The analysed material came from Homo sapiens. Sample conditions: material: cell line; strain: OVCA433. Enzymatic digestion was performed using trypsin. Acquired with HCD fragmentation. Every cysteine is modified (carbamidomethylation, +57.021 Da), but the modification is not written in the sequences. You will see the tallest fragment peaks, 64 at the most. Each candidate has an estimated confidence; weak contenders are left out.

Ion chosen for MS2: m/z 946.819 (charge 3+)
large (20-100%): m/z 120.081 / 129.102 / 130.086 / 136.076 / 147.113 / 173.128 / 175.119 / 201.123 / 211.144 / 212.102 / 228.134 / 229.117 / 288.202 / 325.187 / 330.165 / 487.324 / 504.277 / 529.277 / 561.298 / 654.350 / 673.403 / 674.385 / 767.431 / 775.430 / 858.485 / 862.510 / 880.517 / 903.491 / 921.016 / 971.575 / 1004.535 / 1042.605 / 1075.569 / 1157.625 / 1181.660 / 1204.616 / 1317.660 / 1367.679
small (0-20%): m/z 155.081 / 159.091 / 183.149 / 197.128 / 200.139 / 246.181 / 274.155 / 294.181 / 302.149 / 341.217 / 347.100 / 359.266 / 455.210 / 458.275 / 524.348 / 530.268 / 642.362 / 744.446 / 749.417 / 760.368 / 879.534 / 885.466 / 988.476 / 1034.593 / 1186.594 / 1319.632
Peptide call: DITPNLLSLLNNYYEATQTIGSEIR [probable, 95%]
Modified residues: none | Elemental formula: C125H200N32O43 | Monoisotopic mass: 2837.4447 Da | Share of listed intensity explained: 49% | Bonds covered: 15 of 24 | Source protein: Apolipoprotein L3 (APOL3, O95236) | Protein positions: 272-296 | Protein's organism: Homo sapiens | Neutral mass: 2837.435 Da
Explained peaks: {"136.076": "imm Y", "175.119": "y1", "200.139": "internal NL-CO", "201.123": "a2", "212.102": "internal PN", "228.134": "internal NL", "229.117": "b2", "288.202": "y2", "325.187": "internal PNL", "330.165": "b3", "341.217": "internal NLL", "504.277": "y4", "561.298": "y5", "654.350": "b6", "674.385": "y6", "749.417": "b7-H2O", "767.431": "b7", "775.430": "y7", "903.491": "y8", "1004.535": "y9", "1075.569": "y10", "1204.616": "y11", "1367.679": "y12"}